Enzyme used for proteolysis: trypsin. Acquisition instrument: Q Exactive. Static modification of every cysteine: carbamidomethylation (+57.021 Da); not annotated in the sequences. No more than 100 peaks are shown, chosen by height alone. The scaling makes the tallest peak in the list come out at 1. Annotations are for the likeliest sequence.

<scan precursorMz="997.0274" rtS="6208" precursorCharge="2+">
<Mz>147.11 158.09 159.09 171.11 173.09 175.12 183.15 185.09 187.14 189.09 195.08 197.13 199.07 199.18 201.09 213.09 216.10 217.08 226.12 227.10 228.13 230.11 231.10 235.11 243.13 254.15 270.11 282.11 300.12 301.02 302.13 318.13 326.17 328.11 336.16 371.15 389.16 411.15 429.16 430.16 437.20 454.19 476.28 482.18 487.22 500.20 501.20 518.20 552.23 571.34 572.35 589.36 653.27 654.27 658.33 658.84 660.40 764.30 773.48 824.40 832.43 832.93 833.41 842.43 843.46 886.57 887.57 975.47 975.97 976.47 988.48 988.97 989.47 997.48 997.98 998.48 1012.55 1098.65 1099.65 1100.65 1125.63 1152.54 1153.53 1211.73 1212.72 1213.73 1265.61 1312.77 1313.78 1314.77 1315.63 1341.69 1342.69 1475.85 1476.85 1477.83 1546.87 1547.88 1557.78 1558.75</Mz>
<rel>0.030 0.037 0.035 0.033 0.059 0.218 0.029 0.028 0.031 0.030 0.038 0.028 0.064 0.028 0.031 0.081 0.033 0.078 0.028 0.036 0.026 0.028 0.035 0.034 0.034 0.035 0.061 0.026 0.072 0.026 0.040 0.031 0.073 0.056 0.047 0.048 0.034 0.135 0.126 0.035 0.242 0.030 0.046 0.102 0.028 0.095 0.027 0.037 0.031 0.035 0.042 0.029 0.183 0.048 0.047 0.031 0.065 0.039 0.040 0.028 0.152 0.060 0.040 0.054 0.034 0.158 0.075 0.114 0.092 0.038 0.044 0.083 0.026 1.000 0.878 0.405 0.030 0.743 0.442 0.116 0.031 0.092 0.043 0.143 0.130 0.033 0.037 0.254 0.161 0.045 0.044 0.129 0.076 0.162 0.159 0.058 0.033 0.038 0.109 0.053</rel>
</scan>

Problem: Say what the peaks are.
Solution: 175.12 -> y1 +R | 476.28 -> y4 +SLT | 589.36 -> y5 +L | 660.40 -> y6 +A | 773.48 -> y7 +I | 886.57 -> y8 +I | 1098.65 -> y10 +PD | 1211.73 -> y11 +L | 1312.77 -> y12 +T | 1475.85 -> y13 +Y | 1546.87 -> y14 +A | 231.10 -> b2 +ET | 518.20 -> b5 +DTA | 158.09 -> y1-17 | 213.09 -> b2-18 | 328.11 -> b3-18 | 429.16 -> b4-18 | 500.20 -> b5-18 | 764.30 -> b7-18 | 1315.63 -> b12-18 | 318.13 -> a3 | 173.09 -> int TA | 189.09 -> int TD-28 | 199.07 -> int TD-18 | 217.08 -> int TD | 235.11 -> int AY | 326.17 -> int LPD | 336.16 -> int TAY | 389.16 -> int TDTA | 437.20 -> int TAYT | 501.20 -> b5-18 13C | 887.57 -> y8 13C | 1099.65 -> y10 13C | 1100.65 -> y10 13C2 | 1212.72 -> y11 13C | 1213.73 -> y11 13C2 | 1313.78 -> y12 13C | 1314.77 -> y12 13C2 | 1476.85 -> y13 13C | 1547.88 -> y14 13C

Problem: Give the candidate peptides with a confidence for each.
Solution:
  ETDTAYTLPDIIALSLTR - confident

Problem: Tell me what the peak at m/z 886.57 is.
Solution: The peak at m/z 886.57 belongs to y8, i.e. the last 8 residues (IIALSLTR), charge 1+.